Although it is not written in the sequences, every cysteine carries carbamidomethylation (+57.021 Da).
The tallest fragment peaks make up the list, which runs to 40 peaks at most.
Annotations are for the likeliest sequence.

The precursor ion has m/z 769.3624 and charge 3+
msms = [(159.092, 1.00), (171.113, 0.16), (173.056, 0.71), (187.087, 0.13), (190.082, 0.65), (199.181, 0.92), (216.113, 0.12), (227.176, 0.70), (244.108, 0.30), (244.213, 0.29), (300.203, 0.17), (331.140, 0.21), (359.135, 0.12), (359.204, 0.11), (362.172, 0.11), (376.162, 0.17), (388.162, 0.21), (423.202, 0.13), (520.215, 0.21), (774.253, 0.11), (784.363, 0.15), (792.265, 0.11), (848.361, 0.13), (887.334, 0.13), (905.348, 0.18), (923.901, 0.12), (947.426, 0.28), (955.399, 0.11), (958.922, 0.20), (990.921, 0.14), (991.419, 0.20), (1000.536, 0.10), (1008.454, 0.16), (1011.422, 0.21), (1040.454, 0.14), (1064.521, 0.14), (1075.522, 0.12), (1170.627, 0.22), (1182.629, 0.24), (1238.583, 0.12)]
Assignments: 423.202 y3 +TM[Oxidation]R | 848.361 y6 +FYD | 1011.422 y7 +Y | 955.399 y14^2 | 990.921 y15^2 +A | 1040.454 y16^2 +V | 227.176 b2 +LL | 359.204 y3-CH4SO | 520.215 y4-H2O | 784.363 y6-CH4SO | 947.426 y7-CH4SO | 1075.522 y8-CH4SO | 1238.583 y9-CH4SO | 958.922 y15-CH4SO^2 | 1008.454 y16-CH4SO^2 | 199.181 a2 | 991.419 y15^2 M+1
Candidates, best first:
1) LLVAFDSEEYKYFYDTM[Oxidation]R | 90%
Modified residues: oxidation on M17; Explained intensity: 41%; Backbone bonds with an ion: 6 of 17; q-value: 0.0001; Protein: Uncharacterized protein (EHI_035980, C4M7F7); Organism: Entamoeba histolytica; Precursor neutral mass: 2305.065 Da; Order not shown by the fragments: F5-K11, F13-D15, T16-R18

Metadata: Source organism: Entamoeba histolytica HM-1:IMSS. Sample conditions: strain: HM-1:IMSS; material: trophozoites; genotype: empty vector (pEhEx-HA mock); treatment: DSP crosslinking; medium: BIS medium; extract: anti-HA co-immunoprecipitation eluate. The digest was prepared with trypsin. Measurements were performed with Orbitrap Fusion Lumos as the instrument.